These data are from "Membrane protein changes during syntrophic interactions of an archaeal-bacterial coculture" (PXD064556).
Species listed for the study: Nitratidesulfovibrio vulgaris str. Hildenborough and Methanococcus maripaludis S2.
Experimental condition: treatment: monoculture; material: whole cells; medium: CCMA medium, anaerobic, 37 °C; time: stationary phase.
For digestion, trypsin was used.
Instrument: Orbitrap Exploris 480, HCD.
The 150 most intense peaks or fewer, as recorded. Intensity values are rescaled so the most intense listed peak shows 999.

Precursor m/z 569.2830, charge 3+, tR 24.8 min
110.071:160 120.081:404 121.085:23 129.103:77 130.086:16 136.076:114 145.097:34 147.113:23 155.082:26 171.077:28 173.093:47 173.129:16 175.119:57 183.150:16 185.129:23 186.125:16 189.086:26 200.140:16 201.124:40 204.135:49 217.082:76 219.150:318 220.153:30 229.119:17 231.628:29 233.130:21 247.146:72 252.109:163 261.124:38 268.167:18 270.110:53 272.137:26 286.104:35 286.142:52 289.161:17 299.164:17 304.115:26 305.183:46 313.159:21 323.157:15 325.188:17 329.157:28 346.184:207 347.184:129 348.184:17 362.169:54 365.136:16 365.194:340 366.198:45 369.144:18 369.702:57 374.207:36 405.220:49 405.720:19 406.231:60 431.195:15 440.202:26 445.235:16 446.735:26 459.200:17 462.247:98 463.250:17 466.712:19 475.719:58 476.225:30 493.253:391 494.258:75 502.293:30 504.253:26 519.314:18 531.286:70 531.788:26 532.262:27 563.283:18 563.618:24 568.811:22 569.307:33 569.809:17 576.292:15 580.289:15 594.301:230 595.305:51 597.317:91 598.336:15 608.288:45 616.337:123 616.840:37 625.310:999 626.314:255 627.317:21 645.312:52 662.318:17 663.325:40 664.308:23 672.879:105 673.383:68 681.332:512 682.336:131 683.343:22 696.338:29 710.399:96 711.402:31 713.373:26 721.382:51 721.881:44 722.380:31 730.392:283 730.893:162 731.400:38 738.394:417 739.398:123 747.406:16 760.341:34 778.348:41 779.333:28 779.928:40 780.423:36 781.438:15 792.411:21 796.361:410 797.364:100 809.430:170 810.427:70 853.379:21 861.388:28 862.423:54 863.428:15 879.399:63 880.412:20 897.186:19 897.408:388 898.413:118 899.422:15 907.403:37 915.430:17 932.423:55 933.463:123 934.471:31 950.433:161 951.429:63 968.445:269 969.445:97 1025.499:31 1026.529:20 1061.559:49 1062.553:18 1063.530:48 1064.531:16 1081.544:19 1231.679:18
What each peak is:
110.071: Imm-H
120.081: Imm-F
121.085: Imm-F 13C
136.076: Imm-Y
145.097: int. AT-CO
155.082: int. AT-H2O
171.077: int. ST-H2O
173.093: int. AT
175.119: y1
185.129: int. IA
189.086: int. ST
217.082: int. TD
231.628: b4++
233.130: int. PY-CO
252.109: b2
261.124: int. PY
272.137: y2-NH3
286.104: int. TDS-H2O
289.161: y2
304.115: int. TDS
313.159: b5++
325.188: int. NLP
329.157: y3-NH3
346.184: y3
365.194: b3
366.198: b3 13C
369.702: b6++
374.207: int. LPY
405.220: b7++
405.720: b7++ 13C
440.202: y8-H2O++
446.735: b8-H2O++
462.247: b4
463.250: b4 13C
475.719: y9-H2O++
476.225: y9-H2O++ 13C
493.253: y4
494.258: y4 13C
504.253: b9-H2O++
532.262: y10-H2O++
563.283: precursor-H2O+++
563.618: precursor-H2O+++ 13C
576.292: y5-H2O
594.301: y5
595.305: y5 13C
597.317: a5
608.288: b5-NH3
625.310: b5
626.314: b5 13C
627.317: b5 13C2
662.318: y12-H2O++
663.325: y6-H2O
664.308: y6-NH3
681.332: y6
682.336: y6 13C
683.343: y6 13C2
710.399: a6
711.402: a6 13C
738.394: b6
739.398: b6 13C
778.348: y7-H2O
779.333: y7-NH3
781.438: a7
792.411: b7-NH3
796.361: y7
797.364: y7 13C
809.430: b7
810.427: b7 13C
879.399: y8-H2O
897.408: y8
898.413: y8 13C
899.422: y8 13C2
950.433: y9-H2O
951.429: y9-H2O 13C
968.445: y9
969.445: y9 13C
1025.499: b9
Best hit: HNLPYIATDSTFGNR
Confidence: 99%
Alternative assignments: n/a
Chemical formula: C75H112N22O24 | Intensity explained: 71% | Species: Methanococcus maripaludis | Order taken from the database: H1-N2
Probably co-isolated: FVDIGLKADNNITTGK/3 at m/z 569.31, with y1 147.113, y2 204.135, b2 247.146, y3 305.183, b3 362.169, y4 406.231, y5 519.314, y7 747.406, y8 862.423, y9 933.463, y10 1061.559